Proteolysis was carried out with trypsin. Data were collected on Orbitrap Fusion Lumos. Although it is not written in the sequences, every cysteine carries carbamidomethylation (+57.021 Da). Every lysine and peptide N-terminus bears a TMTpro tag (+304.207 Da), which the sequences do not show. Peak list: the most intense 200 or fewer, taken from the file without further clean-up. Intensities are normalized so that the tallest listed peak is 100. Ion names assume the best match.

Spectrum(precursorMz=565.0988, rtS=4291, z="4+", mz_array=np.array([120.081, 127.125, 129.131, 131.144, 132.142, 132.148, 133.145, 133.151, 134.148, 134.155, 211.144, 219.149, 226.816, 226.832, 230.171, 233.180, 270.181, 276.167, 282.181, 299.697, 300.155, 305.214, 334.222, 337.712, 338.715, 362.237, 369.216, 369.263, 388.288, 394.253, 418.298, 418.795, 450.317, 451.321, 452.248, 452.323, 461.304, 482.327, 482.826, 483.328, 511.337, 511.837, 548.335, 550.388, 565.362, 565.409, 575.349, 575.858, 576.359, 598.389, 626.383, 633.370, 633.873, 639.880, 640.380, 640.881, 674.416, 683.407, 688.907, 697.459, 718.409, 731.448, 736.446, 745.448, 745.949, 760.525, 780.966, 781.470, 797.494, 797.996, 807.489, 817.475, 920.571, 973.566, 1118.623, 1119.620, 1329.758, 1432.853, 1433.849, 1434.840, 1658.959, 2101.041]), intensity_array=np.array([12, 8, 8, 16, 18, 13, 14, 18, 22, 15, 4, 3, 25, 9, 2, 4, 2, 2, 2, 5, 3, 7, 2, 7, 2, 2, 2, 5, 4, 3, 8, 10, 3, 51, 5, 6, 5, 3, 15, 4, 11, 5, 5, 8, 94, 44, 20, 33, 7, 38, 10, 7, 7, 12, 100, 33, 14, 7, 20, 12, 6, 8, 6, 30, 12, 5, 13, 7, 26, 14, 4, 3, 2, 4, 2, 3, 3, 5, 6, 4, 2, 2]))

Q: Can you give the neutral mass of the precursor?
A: It comes to 2256.366 Da, via (m/z − 1.00728) × 4.

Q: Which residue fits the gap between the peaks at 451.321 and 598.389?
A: The gap equals 147.068 and corresponds to phenylalanine (F), which has a residue mass of 147.068.

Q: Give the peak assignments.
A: 451.321: y1 +K, 598.389: y2 +F, 299.697: y2++, 697.459: y3 +V, 369.263: b1++ +K, 418.795: b2++ +V, 482.826: b3++ +Q, 511.337: b4++ +G, 575.858: b5++ +E, 640.380: b6++ +E, 688.907: b7++ +P, 745.448: b8++ +L, 780.966: b9++ +A, 736.446: b8-H2O++, 211.144: internal PL, 282.181: internal PLA, 120.081: imm. F, 305.214: intact tag, 127.125: reporter, 129.131: reporter, 131.144: reporter, 132.142: reporter, 132.148: reporter, 133.145: reporter, 133.151: reporter, 134.148: reporter, 134.155: reporter, 452.323: y1 isotope, 483.328: b3++ isotope, 511.837: b4++ isotope, 576.359: b5++ isotope, 640.881: b6++ isotope, 745.949: b8++ isotope, 781.470: b9++ isotope

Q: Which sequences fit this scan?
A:
* KVQGEEPLAVFK (very high, 99%)